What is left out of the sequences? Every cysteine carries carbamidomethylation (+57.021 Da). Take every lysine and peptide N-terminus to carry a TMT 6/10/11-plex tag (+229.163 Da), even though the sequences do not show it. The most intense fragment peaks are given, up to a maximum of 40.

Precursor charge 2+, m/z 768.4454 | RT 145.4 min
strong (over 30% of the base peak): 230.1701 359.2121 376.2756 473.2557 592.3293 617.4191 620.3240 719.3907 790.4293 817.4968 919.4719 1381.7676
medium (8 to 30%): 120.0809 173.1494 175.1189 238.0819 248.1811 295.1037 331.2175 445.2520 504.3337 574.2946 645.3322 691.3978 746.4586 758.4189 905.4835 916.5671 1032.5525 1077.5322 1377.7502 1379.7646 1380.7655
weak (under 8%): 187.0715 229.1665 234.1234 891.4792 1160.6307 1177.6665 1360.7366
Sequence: ENFVAEIQK [0.99]
Formula: C64[13C]8H116N14[15N]2O20
Precursor mass error: +0.1 ppm
Explained intensity: 70%
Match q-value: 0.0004
Protein match: Histidine--tRNA ligase, mitochondrial (HARS2, P49590)
Taxon: Homo sapiens
Neutral mass: 1534.876 Da
Order not fixed by the main ion series: none
Peak assignments:
120.0809: immonium F
230.1701: cleaved tag
331.2175: a1
359.2121: b1
376.2756: y1
473.2557: b2
504.3337: y2
592.3293: a3
617.4191: y3
620.3240: b3
691.3978: a4
719.3907: b4
746.4586: y4
790.4293: b5
817.4968: y5
891.4792: a6
916.5671: y6
919.4719: b6
1032.5525: b7
1177.6665: y8

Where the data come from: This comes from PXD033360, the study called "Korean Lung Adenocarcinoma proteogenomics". The sample is from Homo sapiens. Conditions of this sample: material: lung tissue; clinical group: never-smoker lung adenocarcinoma without EGFR or ALK alteration; extract: tryptic peptides, high-pH reversed-phase fraction, global proteome; fraction: 14. Proteins were cut into peptides with trypsin. Run on Q Exactive, fragmented with HCD.